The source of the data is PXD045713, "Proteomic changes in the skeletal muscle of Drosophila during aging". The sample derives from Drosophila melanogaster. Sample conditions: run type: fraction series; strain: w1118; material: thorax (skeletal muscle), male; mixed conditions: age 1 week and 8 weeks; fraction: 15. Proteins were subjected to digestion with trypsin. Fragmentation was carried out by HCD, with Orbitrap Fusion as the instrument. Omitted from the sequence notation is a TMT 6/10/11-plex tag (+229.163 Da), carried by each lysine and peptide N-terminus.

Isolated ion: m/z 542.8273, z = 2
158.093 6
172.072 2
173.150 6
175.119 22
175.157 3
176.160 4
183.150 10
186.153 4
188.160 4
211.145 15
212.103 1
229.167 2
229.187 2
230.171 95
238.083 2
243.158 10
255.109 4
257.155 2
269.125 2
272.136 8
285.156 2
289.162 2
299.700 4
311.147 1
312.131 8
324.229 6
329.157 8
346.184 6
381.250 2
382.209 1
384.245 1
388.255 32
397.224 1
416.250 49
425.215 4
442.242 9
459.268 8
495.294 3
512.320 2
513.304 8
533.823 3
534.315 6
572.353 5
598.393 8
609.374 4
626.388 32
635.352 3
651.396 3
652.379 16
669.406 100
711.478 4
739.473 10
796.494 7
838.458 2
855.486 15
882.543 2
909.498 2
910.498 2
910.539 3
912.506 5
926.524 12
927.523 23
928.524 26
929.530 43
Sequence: WPIIGNR
Probability: 0.99
Could also be: none
Chemical formula: C48[13C]4H82N13[15N]O11; Observed mass: 1083.640 Da
Peak labels:
* 669.406 = y6
* 230.171 = whole tag
* 416.250 = b1
* 626.388 = b3
* 388.255 = a1
* 175.119 = y1
* 652.379 = y6-NH3
* 211.145 = int(PI)
* 183.150 = int(PI-CO)
* 739.473 = b4
* 442.242 = y4-NH3
* 459.268 = y4
* 329.157 = y3-NH3
* 272.136 = y2-NH3
* 513.304 = b2
* 598.393 = a3
* 796.494 = b5
* 158.093 = y1-NH3
* 324.229 = int(PII)
* 534.315 = precursor-NH3^2+
* 346.184 = y3
* 572.353 = y5
* 711.478 = a4
* 533.823 = precursor-H2O^2+
* 910.539 = b6
* 495.294 = b2-H2O
* 381.250 = int(PIIG)
* 285.156 = int(IGN)
* 172.072 = int(GN)
* 289.162 = y2
* 882.543 = a6